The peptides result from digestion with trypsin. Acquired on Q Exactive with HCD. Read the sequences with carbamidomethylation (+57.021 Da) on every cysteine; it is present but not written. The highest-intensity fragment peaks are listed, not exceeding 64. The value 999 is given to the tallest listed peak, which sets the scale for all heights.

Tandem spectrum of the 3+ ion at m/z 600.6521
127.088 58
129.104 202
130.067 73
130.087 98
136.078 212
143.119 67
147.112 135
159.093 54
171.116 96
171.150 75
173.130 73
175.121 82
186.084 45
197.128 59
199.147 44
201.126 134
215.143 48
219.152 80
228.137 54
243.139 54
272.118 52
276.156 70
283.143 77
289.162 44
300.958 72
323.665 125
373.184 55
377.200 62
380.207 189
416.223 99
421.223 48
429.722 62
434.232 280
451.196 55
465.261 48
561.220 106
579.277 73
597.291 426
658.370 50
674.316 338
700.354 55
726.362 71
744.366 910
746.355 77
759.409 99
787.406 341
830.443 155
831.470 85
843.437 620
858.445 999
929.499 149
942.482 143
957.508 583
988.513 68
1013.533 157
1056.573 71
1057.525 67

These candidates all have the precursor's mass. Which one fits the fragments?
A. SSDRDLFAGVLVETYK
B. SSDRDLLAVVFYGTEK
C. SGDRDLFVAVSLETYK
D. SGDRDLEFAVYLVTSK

Answer: B
Ion matches (b and y): 3 for A, 16 for B, 1 for C and 1 for D.

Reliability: 99%
Peak assignments: 147.112 is y_1 | 276.156 is y_2 | 377.200 is y_3 | 434.232 is y_4 | 597.291 is y_5 | 744.366 is y_6 | 843.437 is y_7 | 942.482 is y_8 | 1013.533 is y_9 | 561.220 is b_5 | 674.316 is b_6 | 787.406 is b_7 | 858.445 is b_8 | 429.722 is b_8^2+ | 957.508 is b_9 | 1056.573 is b_10 | 129.104 is y_1-H2O | 130.087 is y_1-NH3 | 130.067 is y_2-NH3^2+ | 416.223 is y_4-H2O | 579.277 is y_5-H2O | 726.362 is y_6-H2O | 272.118 is b_5-H2O^2+ | 759.409 is a_7 | 830.443 is a_8 | 143.119 is int AV-CO | 171.116 is int AV | 171.150 is int VV-CO | 199.147 is int VV | 136.078 is immonium Y